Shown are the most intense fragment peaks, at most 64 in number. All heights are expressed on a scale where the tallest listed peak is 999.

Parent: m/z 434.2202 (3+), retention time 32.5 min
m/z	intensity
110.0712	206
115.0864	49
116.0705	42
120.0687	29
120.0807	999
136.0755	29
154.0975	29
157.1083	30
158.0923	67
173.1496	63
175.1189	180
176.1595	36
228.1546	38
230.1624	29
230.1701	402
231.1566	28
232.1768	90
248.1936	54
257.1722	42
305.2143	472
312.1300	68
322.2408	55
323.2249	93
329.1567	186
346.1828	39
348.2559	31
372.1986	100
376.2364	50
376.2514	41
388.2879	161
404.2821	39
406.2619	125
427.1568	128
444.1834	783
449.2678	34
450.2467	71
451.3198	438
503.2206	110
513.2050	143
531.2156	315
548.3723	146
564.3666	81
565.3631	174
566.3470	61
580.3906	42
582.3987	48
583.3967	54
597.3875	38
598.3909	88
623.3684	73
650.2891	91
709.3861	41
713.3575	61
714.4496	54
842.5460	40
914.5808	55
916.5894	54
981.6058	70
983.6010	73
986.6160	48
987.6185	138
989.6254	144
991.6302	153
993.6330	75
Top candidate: RGDDSFGDK[TMTpro] (99%)
Modified residues: a TMTpro tag on K9 | Elemental formula: C48[13C]7H86N14[15N]2O20 | Monoisotopic mass: 1299.6380 Da | Bond coverage: 6 of 8 | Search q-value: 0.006 | Protein match: Eukaryotic translation initiation factor 4B (Eif4b, Q8BGD9) | Residues whose order the peaks leave open: R1-D3
Assignments:
110.0712	206	?
115.0864	49	?
116.0705	42	?
120.0687	29	?
120.0807	999	immonium F
136.0755	29	?
154.0975	29	?
157.1083	30	?
158.0923	67	?
173.1496	63	?
175.1189	180	?
176.1595	36	?
228.1546	38	?
230.1624	29	?
230.1701	402	?
231.1566	28	?
232.1768	90	?
248.1936	54	?
257.1722	42	?
305.2143	472	tag ion
312.1300	68	b3-NH3
322.2408	55	?
323.2249	93	?
329.1567	186	b3
346.1828	39	?
348.2559	31	?
372.1986	100	?
376.2364	50	?
376.2514	41	?
388.2879	161	?
404.2821	39	?
406.2619	125	?
427.1568	128	b4-NH3
444.1834	783	b4
449.2678	34	?
450.2467	71	?
451.3198	438	y1
503.2206	110	a5
513.2050	143	b5-H2O
531.2156	315	b5
548.3723	146	?
564.3666	81	?
565.3631	174	?
566.3470	61	y2
580.3906	42	?
582.3987	48	?
583.3967	54	?
597.3875	38	?
598.3909	88	?
623.3684	73	y3
650.2891	91	?
709.3861	41	?
713.3575	61	?
714.4496	54	?
842.5460	40	?
914.5808	55	?
916.5894	54	?
981.6058	70	?
983.6010	73	?
986.6160	48	?
987.6185	138	?
989.6254	144	?
991.6302	153	?
993.6330	75	?

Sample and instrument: Organism(s): Mus musculus. Sample conditions: material: chondrocytes; extract: total protein (unenriched); fraction: 08. Digestion was done with trypsin. The mass spectrometer was Orbitrap Fusion Lumos.